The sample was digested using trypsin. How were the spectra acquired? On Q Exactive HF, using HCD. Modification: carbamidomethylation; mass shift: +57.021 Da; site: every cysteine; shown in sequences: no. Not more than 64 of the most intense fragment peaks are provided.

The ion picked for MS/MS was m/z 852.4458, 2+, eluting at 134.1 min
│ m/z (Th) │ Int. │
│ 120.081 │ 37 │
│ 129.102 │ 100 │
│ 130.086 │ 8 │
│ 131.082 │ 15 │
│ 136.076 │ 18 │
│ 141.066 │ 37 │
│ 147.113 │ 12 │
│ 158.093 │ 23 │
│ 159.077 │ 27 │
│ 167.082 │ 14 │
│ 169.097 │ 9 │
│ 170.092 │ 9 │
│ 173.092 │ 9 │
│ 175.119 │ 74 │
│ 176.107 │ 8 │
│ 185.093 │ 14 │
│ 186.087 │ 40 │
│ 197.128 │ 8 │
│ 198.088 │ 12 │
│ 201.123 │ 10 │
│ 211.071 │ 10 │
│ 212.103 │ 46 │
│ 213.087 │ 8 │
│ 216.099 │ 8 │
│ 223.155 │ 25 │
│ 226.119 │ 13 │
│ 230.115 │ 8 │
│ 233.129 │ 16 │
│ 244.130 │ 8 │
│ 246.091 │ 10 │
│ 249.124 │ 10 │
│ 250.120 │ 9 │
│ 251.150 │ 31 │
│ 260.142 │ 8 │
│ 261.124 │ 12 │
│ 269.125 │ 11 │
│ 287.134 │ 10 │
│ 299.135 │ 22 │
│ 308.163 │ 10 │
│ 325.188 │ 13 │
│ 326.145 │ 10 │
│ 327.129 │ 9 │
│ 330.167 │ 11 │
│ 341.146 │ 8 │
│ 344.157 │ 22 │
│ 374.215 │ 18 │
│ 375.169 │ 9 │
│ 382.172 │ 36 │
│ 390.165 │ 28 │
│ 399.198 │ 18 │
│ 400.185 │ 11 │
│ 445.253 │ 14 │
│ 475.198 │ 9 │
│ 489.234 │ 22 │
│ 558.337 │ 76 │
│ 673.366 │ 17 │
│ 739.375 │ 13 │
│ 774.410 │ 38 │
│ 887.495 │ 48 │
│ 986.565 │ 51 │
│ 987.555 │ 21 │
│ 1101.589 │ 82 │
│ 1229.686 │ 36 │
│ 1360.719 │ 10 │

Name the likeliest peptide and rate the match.
GTANMKDVLTDLAGAAR
Estimated confidence: 99%

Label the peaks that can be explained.
1101.589: y11+ | 558.337: y6+ | 175.119: y1+ | 986.565: y10+ | 887.495: y9+ | 212.103: b3-H2O+ | 186.087: AN internal | 774.410: y8+ | 141.066: b2-H2O+ | 1229.686: y12+ | 159.077: b2+ | 158.093: y1-NH3+ | 344.157: b4+ | 374.215: y4+ | 673.366: y7+ | 131.082: a2+ | 445.253: y5+ | 330.167: LTD internal | 269.125: TAN-H2O internal | 287.134: TAN internal | 326.145: b4-H2O+ | 246.091: NM internal | 1360.719: y13+ | 475.198: b5+ | 173.092: TA internal | 375.169: MKD internal | 327.129: b4-NH3+ | 244.130: KD internal | 260.142: MK internal | 230.115: b3+

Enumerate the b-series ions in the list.
b2, b3, b4 and b5.

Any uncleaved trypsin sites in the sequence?
1 missed: after K6.

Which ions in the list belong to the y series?
y1, y4, y5, y6, y7, y8, y9, y10, y11, y12 and y13.

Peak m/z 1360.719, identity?
m/z 1360.719 is assigned as y13+, that is, the last 13 residues (MKDVLTDLAGAAR), charge 1+.